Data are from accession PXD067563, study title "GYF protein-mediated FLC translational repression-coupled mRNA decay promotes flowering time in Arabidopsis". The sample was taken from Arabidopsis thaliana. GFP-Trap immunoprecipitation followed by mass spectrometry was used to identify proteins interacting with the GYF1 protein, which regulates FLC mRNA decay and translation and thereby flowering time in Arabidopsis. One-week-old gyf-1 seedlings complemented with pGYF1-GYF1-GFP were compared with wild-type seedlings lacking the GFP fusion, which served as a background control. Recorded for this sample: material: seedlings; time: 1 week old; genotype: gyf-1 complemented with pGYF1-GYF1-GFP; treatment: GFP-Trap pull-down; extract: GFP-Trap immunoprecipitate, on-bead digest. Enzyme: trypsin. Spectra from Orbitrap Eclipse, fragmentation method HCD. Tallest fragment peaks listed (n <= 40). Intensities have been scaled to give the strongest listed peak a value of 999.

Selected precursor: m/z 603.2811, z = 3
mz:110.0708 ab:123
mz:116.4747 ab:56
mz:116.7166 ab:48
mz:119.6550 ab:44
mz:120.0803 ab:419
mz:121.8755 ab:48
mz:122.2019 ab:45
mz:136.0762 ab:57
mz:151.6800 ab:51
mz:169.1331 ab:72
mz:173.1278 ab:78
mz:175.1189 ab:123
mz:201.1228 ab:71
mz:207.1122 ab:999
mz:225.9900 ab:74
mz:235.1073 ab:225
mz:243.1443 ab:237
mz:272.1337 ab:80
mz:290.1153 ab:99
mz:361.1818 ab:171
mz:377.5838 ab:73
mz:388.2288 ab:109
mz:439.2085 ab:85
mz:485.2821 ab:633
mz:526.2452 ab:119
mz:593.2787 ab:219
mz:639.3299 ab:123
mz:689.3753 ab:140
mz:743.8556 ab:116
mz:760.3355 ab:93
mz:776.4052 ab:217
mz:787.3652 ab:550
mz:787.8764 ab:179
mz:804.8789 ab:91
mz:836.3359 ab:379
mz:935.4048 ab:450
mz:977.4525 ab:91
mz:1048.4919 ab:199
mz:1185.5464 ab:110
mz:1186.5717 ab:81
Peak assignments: immonium H at 110.0708, immonium F at 120.0803, y1+ at 175.1189, a2+ at 207.1122, b2+ at 235.1073, internal-SMA at 290.1153, y3+ at 361.1818, internal-MAVH at 439.2085, y11++ at 593.2787, y14++ at 743.8556, b7+ at 760.3355, y15++ at 787.3652, y8+ at 836.3359, y9+ at 935.4048, y10+ at 1048.4919, y11+ at 1185.5464
Sequence: SFSMAVHIVSGSEDGER
Confidence: secure, 99%
PTMs: none | Theoretical neutral mass: 1806.8207 Da | Intensity explained: 61% | Cleavages seen: 8 of 16